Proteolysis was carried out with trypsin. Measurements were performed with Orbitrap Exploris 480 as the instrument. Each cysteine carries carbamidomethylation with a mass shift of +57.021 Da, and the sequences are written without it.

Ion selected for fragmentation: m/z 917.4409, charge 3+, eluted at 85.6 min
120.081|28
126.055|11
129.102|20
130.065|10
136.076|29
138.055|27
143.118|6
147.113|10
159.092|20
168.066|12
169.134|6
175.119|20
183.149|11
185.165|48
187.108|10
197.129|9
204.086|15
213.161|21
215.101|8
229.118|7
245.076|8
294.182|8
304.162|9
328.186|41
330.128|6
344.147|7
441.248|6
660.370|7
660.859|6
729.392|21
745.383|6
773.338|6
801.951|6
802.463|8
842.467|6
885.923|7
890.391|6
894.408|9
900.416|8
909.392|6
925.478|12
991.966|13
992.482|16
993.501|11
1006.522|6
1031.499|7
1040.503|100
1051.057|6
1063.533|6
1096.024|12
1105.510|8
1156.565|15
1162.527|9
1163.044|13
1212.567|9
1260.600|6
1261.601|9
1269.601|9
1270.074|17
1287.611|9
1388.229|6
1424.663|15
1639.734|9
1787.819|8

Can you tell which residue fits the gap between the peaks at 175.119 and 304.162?
The distance between the peaks is 129.043, which fits the residue mass of glutamate (E), 129.043.

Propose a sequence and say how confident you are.
VLDVDEPPVFSQHMYTFNVVEER 99%

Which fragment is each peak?
immonium F = 120.081, immonium Y = 136.076, internal PV-CO = 169.134, y_1 = 175.119, a_2 = 185.165, internal DV-CO = 187.108, internal PV = 197.129, b_2 = 213.161, internal DV = 215.101, internal LD = 229.118, internal DE = 245.076, internal PPV = 294.182, y_2 = 304.162, b_3 = 328.186, internal DVD = 330.128, internal VDE = 344.147, internal PPVF = 441.248, y_6 = 745.383, y_16^2+ = 991.966, y_8 = 993.501, y_17-H2O^2+ = 1031.499, y_17^2+ = 1040.503, y_18-H2O^2+ = 1096.024, y_9 = 1156.565, y_19^2+ = 1162.527, y_10 = 1287.611, y_11 = 1424.663

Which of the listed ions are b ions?
b2 and b3.